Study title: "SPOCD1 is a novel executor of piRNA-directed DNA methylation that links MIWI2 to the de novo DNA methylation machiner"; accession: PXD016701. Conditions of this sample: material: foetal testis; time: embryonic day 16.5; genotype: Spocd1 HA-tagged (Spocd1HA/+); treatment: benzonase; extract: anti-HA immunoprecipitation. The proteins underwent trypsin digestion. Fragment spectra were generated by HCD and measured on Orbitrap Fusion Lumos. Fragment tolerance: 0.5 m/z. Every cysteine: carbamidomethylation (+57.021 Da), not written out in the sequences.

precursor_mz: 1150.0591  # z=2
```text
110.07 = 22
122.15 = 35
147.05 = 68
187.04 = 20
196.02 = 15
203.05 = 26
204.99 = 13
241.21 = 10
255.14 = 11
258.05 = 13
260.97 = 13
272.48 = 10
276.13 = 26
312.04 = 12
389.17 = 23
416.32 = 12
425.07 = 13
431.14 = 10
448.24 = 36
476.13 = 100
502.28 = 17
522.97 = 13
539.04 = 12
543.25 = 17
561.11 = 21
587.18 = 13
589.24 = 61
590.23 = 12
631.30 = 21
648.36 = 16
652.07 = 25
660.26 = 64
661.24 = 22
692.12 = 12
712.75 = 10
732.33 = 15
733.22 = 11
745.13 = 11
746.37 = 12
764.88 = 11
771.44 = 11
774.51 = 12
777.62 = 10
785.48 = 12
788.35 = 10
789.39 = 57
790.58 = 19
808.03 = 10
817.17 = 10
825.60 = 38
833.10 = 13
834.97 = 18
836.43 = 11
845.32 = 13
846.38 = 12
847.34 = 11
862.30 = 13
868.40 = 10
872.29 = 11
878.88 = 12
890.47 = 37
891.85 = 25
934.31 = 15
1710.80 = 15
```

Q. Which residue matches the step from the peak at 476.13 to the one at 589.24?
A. The interval measures 113.11 and matches leucine or isoleucine (L/I), residue mass 113.08.

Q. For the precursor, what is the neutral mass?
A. It is 2298.104 Da, since (m/z − 1.00728) × 2 gives that value.

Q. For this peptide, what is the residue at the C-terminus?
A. Lysine, symbol K.

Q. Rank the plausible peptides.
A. (pyro)-QVQHLAETGSSMSDLTELLEK
P(correct): 99%

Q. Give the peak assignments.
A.
* 147.05 = y1
* 276.13 = y2
* 389.17 = y3
* 502.28 = y4
* 631.30 = y5
* 732.33 = y6
* 845.32 = y7
* 1710.80 = y16
* 476.13 = b4
* 589.24 = b5
* 660.26 = b6
* 789.39 = b7
* 890.47 = b8
* 834.97 = b16(2+)
* 258.05 = y2-18
* 771.44 = b7-18
* 872.29 = b8-18
* 448.24 = a4
* 862.30 = a8
* 110.07 = imm H
* 590.23 = b5 13C
* 661.24 = b6 13C
* 790.58 = b7 13C